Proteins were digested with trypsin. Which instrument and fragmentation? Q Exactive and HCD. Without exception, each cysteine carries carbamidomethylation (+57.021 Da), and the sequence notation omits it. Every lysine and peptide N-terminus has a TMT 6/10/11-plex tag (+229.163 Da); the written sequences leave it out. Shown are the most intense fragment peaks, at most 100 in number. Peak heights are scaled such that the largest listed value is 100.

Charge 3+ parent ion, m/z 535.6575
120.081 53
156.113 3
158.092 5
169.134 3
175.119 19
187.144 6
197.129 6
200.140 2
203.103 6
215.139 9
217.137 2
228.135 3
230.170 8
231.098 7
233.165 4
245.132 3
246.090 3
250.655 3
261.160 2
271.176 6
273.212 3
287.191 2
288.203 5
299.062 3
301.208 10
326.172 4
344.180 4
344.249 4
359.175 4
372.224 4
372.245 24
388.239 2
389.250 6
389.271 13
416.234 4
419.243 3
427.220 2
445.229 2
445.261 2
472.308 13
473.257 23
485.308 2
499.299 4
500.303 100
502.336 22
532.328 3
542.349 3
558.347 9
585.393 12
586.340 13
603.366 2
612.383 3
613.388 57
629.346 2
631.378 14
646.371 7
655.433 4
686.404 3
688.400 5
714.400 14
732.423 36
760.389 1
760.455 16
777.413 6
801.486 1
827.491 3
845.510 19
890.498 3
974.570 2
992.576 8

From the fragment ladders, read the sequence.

The 3+ precursor ion, m/z 535.6575, has neutral mass 1603.951 Da.

y ions: C-terminus first, starting mass water plus a proton (19.018):
y1 175.119: +156.101 = R
y2 288.203: +113.084 = L/I
y3 389.250: +101.047 = T
y4 502.336: +113.086 = L/I
y5 631.378: +129.042 = E
y6 732.423: +101.045 = T
y7 845.510: +113.087 = L/I
y8 992.576: +147.066 = F
Whole peptide (MH+) minus the last y ion: 612.38 = an unread stretch

b series (read from the N-terminus; start 1.007, a proton):
b1 301.208: +300.201 = A with the terminal +229.16
b2 372.245: +71.037 = A
b3 500.303: +128.058 = Q
b4 613.388: +113.085 = L/I
b5 760.455: +147.067 = F

AAQIFITELTLR is the matched peptide, and its calculated mass is 1603.950 Da. The steps do not tell L from I, so the letters chosen there are not shown by the ladders.

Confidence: confident, 99%
Peaks accounted for:
ion	m/z
immonium F	120.081
y1-17	158.092
y1	175.119
internal IT-28	187.144
internal IT-18	197.129
internal TE-28	203.103
internal IT	215.139
cleaved tag	230.170
internal TE	231.098
internal IF-28	233.165
internal IF	261.160
y2-17	271.176
a1	273.212
y2	288.203
b1	301.208
internal ITE-18	326.172
internal ITE	344.180
a2	344.249
y3-17	372.224
b2	372.245
y3	389.250
internal TELT	445.229
a3	472.308
y4-17	485.308
b3	500.303
y4	502.336
a4	585.393
b4	613.388
y5	631.378
y6	732.423
b5	760.455
y7-18	827.491
y7	845.510
y8	992.576
Another precursor seems to contribute: GEGLQLMNLMLR, charge 3, m/z 535.30; its peaks: b2 416.234, y3 419.243, b3 473.257, y4 532.328, b4 586.340, y5 646.371, b5 714.400, y6 777.413, y7 890.498